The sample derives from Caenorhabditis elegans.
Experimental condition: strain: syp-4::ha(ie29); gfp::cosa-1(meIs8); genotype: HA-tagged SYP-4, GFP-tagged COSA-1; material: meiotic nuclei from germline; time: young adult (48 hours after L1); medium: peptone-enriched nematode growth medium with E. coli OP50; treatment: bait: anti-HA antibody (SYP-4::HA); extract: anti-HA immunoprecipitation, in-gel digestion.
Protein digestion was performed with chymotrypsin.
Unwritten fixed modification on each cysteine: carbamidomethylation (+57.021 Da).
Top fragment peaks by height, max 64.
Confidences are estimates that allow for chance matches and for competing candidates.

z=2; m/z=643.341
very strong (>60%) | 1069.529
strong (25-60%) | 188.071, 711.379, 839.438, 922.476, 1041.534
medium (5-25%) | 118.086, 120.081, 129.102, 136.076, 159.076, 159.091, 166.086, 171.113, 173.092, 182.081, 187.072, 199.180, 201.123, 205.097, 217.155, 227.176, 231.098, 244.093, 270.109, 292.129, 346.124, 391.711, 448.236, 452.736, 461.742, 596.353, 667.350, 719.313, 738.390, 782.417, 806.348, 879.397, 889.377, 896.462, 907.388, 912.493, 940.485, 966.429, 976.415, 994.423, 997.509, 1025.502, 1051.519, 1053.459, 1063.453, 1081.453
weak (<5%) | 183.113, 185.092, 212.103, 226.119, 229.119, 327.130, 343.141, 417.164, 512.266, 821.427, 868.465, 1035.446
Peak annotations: 118.086 -> y1; 159.076 -> internal GT; 171.113 -> a2; 187.072 -> internal DA; 201.123 -> internal EV-CO; 217.155 -> y2; 229.119 -> internal EV; 231.098 -> internal TE; 244.093 -> internal QD; 391.711 -> b7^2; 461.742 -> b9-H2O^2; 596.353 -> b5; 711.379 -> b6; 782.417 -> b7; 821.427 -> b8-H2O; 839.438 -> b8; 912.493 -> a9; 922.476 -> b9-H2O; 940.485 -> b9; 1041.534 -> a10; 1051.519 -> b10-H2O; 1069.529 -> b10
Top candidate: TPRIQDAGTEVV
Confidence: confident, 99%
Share of listed intensity explained: 52% | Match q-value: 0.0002 | Protein's organism: Caenorhabditis elegans | Measured neutral mass: 1284.667 Da | Specificity: one end was not made by the enzyme | Residues the ladder does not order: T1-Q5